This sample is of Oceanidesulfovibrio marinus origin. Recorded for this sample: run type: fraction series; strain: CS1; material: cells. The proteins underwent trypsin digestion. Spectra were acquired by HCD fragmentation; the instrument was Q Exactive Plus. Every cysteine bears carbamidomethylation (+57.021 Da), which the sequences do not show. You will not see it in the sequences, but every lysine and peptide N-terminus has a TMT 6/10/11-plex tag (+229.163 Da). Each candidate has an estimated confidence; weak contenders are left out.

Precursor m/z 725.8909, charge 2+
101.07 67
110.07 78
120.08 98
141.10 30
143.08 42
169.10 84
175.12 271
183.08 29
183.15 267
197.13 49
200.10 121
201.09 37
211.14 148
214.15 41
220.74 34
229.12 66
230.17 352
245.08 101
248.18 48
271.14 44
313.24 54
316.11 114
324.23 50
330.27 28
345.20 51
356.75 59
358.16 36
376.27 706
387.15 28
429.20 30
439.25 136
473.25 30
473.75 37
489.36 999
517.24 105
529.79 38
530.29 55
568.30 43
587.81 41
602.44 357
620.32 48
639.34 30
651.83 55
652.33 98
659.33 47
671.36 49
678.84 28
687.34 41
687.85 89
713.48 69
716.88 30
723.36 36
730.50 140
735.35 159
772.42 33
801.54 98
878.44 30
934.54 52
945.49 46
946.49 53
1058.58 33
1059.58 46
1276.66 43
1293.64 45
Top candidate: DGDLFTLVADR 90%
Elemental formula: C61[13C]4H104N15[15N]O21 | Theoretical neutral mass: 1449.7666 Da | Error: +0.4 ppm | Bond coverage: 4 of 10 | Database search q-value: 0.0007 | Taxon: Oceanidesulfovibrio marinus | Residues whose order the peaks leave open: G2-D3, L4-T6, L7-D10
Matched peaks: whole tag = 230.17, y1 = 175.12, b3 = 517.24, imm. F = 120.08, y8 = 934.54, b1 = 345.20, b10 = 1276.66, parent-H2O 2+ = 716.88, b6 = 878.44